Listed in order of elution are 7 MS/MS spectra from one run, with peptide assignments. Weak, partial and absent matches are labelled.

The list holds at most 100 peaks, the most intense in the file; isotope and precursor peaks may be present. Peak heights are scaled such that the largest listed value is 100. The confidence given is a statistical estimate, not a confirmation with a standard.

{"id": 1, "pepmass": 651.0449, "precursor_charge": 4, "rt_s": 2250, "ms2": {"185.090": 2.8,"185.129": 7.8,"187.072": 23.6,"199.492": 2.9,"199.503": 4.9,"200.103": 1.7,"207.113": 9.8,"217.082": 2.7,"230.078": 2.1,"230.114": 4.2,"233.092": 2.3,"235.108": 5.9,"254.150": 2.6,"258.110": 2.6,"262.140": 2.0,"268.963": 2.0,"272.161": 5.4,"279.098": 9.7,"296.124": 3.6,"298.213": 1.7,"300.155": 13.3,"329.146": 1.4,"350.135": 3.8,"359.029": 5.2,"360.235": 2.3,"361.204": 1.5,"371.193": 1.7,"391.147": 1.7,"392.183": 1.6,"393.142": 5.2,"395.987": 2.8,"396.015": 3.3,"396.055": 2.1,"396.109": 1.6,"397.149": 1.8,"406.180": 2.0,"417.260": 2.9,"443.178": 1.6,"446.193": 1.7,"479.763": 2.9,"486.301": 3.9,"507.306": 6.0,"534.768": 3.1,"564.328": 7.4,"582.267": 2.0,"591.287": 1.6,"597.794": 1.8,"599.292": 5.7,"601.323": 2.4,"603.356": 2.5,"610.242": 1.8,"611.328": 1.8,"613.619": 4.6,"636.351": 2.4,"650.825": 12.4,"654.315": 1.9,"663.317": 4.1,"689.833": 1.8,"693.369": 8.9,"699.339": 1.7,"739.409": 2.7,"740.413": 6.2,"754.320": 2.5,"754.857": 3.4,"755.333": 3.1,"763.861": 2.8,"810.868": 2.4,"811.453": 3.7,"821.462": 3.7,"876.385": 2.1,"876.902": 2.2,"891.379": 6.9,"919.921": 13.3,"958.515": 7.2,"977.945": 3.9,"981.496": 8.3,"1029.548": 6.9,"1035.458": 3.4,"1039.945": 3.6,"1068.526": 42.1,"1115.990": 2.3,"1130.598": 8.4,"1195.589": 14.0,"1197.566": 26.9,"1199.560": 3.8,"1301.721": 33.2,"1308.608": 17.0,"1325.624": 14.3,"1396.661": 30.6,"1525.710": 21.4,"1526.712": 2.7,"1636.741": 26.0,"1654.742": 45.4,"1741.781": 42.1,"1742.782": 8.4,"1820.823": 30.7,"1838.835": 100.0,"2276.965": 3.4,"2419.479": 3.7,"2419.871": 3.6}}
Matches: {"GEIAYDNPSEEAQESC[Carbamidomethyl]KEFGK[Carbamidomethyl]R": 0.65, "GEIAYDNPSEEAQESC[Carbamidomethyl]K[Carbamidomethyl]EFGKR": 0.05}
Same sequence; the site is what is uncertain.
Fragment matches, assuming the first: y15 (1838.835), y13 (1654.742), y14 (1741.781), y8 (1068.526), y15-H2O (1820.823), y11 (1396.661), y9 (1197.566), y13-H2O (1636.741), b2 (187.072), y12 (1525.710), y10-NH3 (1308.608), y10 (1325.624), b3 (300.155), y15^2+ (919.921), internal AY-CO (207.113), internal YD (279.098), y5 (693.369), y14 isotope (1742.782), y7 (981.496), internal IA (185.129), y4 (564.328), internal AY (235.108), y9^2+ (599.292), a3 (272.161), internal YDN (393.142), y15^3+ (613.619), internal QE-CO (230.114), y10^2+ (663.317), internal AYD (350.135), y6 (821.462), y8^2+ (534.768), y3 (417.260), internal PS (185.090), y12 isotope (1526.712), internal SE (217.082), internal QE (258.110), y2 (360.235), y18^2+ (1115.990), internal DN (230.078), y10-H2O^2+ (654.315), y11-H2O^2+ (689.833), internal AQ (200.103), b4 (371.193), internal PSEE (443.178), internal EAQ (329.146)

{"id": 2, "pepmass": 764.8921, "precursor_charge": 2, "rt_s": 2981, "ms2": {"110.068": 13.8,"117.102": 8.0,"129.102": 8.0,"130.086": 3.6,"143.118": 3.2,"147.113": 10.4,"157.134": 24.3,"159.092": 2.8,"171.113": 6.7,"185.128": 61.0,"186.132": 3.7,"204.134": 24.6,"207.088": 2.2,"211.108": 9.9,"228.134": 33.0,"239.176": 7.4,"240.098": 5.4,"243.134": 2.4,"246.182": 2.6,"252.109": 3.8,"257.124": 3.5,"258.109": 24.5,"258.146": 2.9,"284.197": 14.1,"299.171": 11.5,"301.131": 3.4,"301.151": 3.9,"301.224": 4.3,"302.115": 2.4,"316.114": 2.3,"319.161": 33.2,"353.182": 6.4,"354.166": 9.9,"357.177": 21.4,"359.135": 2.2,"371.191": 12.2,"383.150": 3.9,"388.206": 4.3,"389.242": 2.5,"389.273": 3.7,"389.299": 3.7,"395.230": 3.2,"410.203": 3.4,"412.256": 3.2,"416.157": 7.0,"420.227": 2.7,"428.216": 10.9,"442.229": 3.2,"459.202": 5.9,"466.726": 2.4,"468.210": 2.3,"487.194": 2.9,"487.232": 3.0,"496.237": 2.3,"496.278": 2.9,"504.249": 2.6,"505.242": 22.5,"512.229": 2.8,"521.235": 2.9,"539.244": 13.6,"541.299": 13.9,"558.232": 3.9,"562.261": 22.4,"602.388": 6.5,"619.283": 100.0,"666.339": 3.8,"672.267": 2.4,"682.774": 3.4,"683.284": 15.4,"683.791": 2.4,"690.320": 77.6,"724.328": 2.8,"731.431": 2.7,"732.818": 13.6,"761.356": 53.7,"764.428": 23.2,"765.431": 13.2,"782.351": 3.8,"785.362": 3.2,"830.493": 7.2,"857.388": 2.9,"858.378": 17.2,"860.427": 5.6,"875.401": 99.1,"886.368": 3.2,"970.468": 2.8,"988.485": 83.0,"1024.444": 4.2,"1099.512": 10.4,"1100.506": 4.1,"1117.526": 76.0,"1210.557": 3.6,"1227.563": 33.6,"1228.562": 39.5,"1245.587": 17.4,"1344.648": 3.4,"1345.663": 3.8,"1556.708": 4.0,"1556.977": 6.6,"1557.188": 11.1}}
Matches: {"LAVQEINAAGGWN[Deamidated]GK": 0.99}
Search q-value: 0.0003
Order not shown by the fragments: L1-A2
Fragment matches: y6 (619.283), y9 (875.401), y10 (988.485), y7 (690.320), y11 (1117.526), b2 (185.128), y8 (761.356), y12-NH3 (1228.562), y3 (319.161), internal VQ (228.134), y2 (204.134), internal QE (258.109), a2 (157.134), y4 (505.242), y5 (562.261), internal VQE (357.177), y12 (1245.587), y9-NH3 (858.378), b3 (284.197), b5 (541.299), internal QEI (371.191), internal AVQ (299.171), internal AVQE (428.216), y1 (147.113), y11-H2O (1099.512), y1-H2O (129.102), internal GGWN[Deamidated] (416.157), internal AV (171.113), internal QEI-H2O (353.182), internal QE-H2O (240.098), y11-H2O isotope (1100.506), y3-H2O (301.151), b2 isotope (186.132), y1-NH3 (130.086), internal NAA (257.124), y13 (1344.648), internal GGW (301.131), b4 (412.256), internal AV-CO (143.118), b4-NH3 (395.230), y4-H2O (487.232), imm W (159.092), internal EI (243.134), internal WN[Deamidated] (302.115), internal GWN[Deamidated] (359.135)

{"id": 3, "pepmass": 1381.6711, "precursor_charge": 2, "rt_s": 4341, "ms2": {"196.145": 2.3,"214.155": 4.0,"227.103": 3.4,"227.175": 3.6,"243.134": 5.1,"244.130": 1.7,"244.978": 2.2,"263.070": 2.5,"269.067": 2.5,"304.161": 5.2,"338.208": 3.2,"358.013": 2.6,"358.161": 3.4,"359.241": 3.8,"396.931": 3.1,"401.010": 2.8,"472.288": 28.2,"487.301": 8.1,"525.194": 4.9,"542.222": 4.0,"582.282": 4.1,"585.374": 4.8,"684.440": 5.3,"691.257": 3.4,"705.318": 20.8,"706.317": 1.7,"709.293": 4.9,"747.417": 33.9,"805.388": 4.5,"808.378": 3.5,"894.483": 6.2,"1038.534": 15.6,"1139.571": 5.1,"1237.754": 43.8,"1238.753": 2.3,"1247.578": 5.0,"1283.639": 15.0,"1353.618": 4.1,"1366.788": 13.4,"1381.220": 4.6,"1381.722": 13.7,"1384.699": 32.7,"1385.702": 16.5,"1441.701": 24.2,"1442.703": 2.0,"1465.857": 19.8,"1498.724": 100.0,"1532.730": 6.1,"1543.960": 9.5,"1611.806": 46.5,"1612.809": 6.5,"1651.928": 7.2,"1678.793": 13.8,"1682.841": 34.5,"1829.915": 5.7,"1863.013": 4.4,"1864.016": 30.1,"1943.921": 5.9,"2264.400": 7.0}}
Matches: {"QILEDAM[Oxidation]DFALGGTGSTGSFPYGAALR via the M+1 peak": 0.80, "Q[Deamidated]ILEDAM[Oxidation]DFALGGTGSTGSFPYGAALR": 0.20}
The 1 Da shift has two readings: isotope or deamidation.
Fragment matches, assuming the first: y16 (1498.724), y17 (1611.806), y18 (1682.841), y7 (747.417), y14 (1384.699), y15 (1441.701), y14 isotope (1385.702), y10 (1038.534), y13 (1283.639), y5 (487.301), y17 isotope (1612.809), y8 (894.483), y19 (1829.915), y11 (1139.571), internal LE (243.134), b5-NH3 (582.282), a2 (214.155), y3 (359.241), internal IL (227.175), internal LED (358.161), b3-NH3 (338.208), internal M[Oxidation]D (263.070), y15 isotope (1442.703)

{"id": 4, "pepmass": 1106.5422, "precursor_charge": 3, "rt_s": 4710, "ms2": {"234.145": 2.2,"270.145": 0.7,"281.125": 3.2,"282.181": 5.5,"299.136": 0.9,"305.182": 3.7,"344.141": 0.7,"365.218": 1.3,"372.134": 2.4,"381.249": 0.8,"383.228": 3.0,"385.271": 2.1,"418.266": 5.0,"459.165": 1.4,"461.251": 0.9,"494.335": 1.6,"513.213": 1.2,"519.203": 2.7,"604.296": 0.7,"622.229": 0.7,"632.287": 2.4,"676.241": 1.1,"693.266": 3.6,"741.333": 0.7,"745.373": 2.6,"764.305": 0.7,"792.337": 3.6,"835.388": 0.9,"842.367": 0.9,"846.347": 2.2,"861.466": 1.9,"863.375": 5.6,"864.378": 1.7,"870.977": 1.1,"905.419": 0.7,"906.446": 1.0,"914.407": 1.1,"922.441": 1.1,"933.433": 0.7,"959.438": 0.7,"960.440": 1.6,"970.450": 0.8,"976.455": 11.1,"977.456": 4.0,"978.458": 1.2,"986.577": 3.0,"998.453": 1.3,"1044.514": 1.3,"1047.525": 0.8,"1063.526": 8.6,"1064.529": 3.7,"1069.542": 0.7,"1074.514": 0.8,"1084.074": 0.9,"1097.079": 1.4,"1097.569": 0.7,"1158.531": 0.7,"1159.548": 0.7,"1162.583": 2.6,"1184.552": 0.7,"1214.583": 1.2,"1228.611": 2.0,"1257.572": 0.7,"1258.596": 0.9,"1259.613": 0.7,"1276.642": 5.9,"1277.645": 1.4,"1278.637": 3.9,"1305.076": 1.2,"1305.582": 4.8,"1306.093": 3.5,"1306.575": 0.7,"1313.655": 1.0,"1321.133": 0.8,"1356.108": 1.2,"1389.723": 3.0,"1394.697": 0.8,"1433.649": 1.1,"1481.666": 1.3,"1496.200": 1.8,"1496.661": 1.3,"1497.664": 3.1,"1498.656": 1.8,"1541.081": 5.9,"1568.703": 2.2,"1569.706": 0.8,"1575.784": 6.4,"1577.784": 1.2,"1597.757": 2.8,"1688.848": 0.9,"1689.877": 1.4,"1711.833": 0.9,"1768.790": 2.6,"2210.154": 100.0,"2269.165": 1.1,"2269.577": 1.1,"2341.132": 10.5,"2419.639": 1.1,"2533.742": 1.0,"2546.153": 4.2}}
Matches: {"VLIPAITPDWNSLEAQAGYSMHSGGM[Oxidation]LAGWK via the M+1 peak": 0.20, "VLIPAITPDWNSLEAQ[Deamidated]AGYSM[Oxidation]HSGGMLAGWK": 0.15, "VLIPAITPDWNSLEAQ[Deamidated]AGYSMHSGGM[Oxidation]LAGWK": 0.10, "VLIPAITPDWN[Deamidated]SLEAQAGYSMHSGGM[Oxidation]LAGWK": 0.10}
Fragment matches, assuming the first: y24^2+ isotope (1305.582), y24^2+ 2nd isotope (1306.093), y14 (1497.664), y15 (1568.703), y28^2+ (1496.200), y14 isotope (1498.656), b5 (494.335), y24^2+ (1305.076), y9 (922.441), y4 (461.251), y15 isotope (1569.706), y9-NH3 (905.419)

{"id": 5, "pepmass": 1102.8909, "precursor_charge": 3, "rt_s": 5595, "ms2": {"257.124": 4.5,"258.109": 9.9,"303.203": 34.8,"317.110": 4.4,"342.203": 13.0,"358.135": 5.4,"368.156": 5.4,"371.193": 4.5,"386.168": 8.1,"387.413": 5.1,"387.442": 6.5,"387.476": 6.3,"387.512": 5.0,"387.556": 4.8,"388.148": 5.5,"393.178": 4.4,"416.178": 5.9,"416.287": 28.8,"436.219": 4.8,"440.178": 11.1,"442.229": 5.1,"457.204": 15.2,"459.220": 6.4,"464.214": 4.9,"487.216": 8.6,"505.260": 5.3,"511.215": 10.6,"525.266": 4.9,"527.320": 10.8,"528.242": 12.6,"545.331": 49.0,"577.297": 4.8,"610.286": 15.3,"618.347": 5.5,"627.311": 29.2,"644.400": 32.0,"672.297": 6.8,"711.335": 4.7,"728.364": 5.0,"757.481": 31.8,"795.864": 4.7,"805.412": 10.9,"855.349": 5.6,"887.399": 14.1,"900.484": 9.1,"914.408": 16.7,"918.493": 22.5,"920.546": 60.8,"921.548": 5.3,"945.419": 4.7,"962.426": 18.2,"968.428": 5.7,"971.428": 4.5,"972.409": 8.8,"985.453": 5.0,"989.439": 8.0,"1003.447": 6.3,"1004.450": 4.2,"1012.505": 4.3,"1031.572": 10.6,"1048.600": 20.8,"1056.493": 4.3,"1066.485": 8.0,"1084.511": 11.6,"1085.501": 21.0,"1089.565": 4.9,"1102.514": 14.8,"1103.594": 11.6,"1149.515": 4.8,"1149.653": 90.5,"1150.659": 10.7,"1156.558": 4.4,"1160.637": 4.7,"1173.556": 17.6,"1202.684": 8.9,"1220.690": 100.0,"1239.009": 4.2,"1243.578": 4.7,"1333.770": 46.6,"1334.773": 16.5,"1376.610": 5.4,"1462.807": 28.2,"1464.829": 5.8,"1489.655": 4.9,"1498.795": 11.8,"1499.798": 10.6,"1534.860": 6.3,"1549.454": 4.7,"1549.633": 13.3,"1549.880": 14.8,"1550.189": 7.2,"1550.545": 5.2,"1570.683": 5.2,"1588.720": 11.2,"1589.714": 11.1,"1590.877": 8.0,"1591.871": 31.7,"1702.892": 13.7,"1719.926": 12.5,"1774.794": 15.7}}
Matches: {"AVN[Deamidated]GANVTC[Carbamidomethyl]TIASDNVQGAELATQYLVELVGK": 0.85}
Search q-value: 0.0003
Order not shown by the fragments: A1-N6, C9-T10, I11-A12, S13-N15, G18-A19, V30-K32
Fragment matches: y11 (1220.690), y10 (1149.653), y8 (920.546), y5 (545.331), y12 (1333.770), y3 (303.203), y6 (644.400), y7 (757.481), b7 (627.311), y4 (416.287), y13 (1462.807), b11-NH3 (1085.501), y9 (1048.600), b12 (1173.556), y12 isotope (1334.773), b7-NH3 (610.286), internal DNVQ (457.204), internal LVE (342.203), b6 (528.242), b11-H2O (1084.511), b16 (1588.720), b16 isotope (1589.714), y5-H2O (527.320), y10 isotope (1150.659), y9-NH3 (1031.572), b6-NH3 (511.215), internal GAE (258.109), y11-H2O (1202.684), b10-NH3 (972.409), internal QGAE (386.168), y15 (1590.877), b10 (989.439), internal SDNV (416.178), internal ASDN (388.148), internal N[Deamidated]GAN (358.135), y8 isotope (921.548), b8 (728.364), b15 (1489.655), internal ATQY (464.214), b8-NH3 (711.335), b13-NH3 (1243.578), internal QGA (257.124), b10-H2O (971.428), internal GAEL (371.193), internal SDN (317.110), internal TQY (393.178)

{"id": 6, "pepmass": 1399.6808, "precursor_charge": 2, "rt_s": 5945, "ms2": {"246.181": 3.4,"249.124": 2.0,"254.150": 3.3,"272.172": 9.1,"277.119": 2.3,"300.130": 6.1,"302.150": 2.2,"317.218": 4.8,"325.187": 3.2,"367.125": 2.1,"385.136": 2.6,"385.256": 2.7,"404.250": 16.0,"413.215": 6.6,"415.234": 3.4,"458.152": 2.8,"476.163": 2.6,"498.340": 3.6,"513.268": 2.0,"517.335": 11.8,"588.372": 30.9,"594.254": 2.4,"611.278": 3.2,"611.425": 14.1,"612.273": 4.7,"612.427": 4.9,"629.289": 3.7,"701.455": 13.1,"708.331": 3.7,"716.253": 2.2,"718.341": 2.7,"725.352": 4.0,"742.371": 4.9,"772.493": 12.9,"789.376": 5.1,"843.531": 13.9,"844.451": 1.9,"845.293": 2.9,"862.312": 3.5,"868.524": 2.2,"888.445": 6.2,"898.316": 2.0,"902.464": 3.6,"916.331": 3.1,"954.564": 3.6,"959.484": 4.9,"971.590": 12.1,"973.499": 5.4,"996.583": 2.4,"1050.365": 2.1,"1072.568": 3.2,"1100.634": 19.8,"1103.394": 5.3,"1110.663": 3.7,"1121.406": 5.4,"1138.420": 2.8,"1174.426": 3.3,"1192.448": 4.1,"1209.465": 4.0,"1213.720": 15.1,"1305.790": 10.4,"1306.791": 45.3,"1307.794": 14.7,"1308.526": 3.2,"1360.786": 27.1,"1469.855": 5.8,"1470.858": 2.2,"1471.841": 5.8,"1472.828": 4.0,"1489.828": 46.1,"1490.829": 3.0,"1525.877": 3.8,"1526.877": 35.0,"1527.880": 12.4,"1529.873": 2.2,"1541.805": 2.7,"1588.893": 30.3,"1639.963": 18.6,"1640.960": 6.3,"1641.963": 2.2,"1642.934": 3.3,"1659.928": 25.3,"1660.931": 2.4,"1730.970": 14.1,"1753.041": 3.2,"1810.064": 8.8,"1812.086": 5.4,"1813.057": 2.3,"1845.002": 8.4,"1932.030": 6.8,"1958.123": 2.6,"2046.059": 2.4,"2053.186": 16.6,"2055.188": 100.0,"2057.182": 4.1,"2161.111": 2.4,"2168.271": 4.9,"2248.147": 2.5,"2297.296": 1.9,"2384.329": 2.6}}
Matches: {"FEN[Deamidated]GTSDNSNAAVEFLEQAAIALSAVK via the M+1 peak": 0.90}
Order not shown by the fragments: F1-E2, N3-T5, D7-N8, V26-K27
Fragment matches: y14 (1489.828), y6 (588.372), y15 (1588.893), y13 (1360.786), y16 (1659.928), y11 (1100.634), y4 (404.250), y12 (1213.720), y17 (1730.970), y9 (843.531), y7 (701.455), y8 (772.493), y10 (971.590), y5 (517.335), y18 (1845.002), y19 (1932.030), b11-NH3 (1121.406), y3 (317.218), b12-NH3 (1192.448), b12 (1209.465), y10-NH3 (954.564), y2 (246.181), b13 (1308.526), y14 isotope (1490.829), b11 (1138.420), y22 (2248.147), y21 (2161.111), y16 isotope (1660.931), b2 (277.119), b10-NH3 (1050.365), a2 (249.124)

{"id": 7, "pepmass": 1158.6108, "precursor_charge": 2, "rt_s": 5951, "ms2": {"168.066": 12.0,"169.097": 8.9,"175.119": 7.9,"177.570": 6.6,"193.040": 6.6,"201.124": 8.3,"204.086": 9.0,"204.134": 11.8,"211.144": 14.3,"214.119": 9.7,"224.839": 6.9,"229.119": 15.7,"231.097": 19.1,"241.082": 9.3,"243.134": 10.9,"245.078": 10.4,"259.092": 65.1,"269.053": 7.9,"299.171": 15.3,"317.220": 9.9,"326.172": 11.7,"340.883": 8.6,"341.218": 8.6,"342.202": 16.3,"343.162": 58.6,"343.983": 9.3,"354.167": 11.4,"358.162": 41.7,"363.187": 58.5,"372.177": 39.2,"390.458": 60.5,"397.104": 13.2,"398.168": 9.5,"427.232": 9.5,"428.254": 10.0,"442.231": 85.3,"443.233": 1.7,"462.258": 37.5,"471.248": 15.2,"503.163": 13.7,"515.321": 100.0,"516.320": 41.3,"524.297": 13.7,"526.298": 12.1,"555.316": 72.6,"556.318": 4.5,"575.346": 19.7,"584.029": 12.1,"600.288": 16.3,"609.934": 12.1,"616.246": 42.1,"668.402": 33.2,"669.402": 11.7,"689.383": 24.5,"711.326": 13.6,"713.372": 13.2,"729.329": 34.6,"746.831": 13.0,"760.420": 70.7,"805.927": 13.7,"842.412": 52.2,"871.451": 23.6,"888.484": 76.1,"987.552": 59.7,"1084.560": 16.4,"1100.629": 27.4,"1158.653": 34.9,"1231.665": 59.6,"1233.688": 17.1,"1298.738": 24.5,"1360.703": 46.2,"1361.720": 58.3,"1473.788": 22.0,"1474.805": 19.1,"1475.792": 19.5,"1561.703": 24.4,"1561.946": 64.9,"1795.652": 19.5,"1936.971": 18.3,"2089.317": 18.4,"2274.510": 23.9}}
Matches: {"EEIIDELLEMLVQANLVTDK via the M+1 peak": 0.99}
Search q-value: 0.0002
Order not shown by the fragments: I4-D5, T18-K20
Fragment matches: y8 (888.484), y7 (760.420), b2 (259.092), y9 (987.552), y11 (1231.665), y3 (363.187), b7 (842.412), y12 (1360.703), internal IDE (358.162), b3 (372.177), y4 (462.258), b6 (729.329), y10 (1100.629), y6 (689.383), y8-NH3 (871.451), y13 (1473.788), y5 (575.346), a2 (231.097), internal IID (342.202), b5 (600.288), internal ID (229.119), internal VQA (299.171), internal EIID (471.248), b6-H2O (711.326), b3-H2O (354.167), internal EI (243.134), internal DE (245.078), internal NLVT (428.254), internal QANL (427.232), b2-H2O (241.082), internal LVQ (341.218), internal VT (201.124)

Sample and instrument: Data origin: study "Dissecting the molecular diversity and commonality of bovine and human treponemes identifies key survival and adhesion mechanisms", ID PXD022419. Sample details: organism: Treponema phagedenis; material: cell pellet. Peptides were produced with trypsin as the protease. The mass spectrometer used for acquisition was Q Exactive.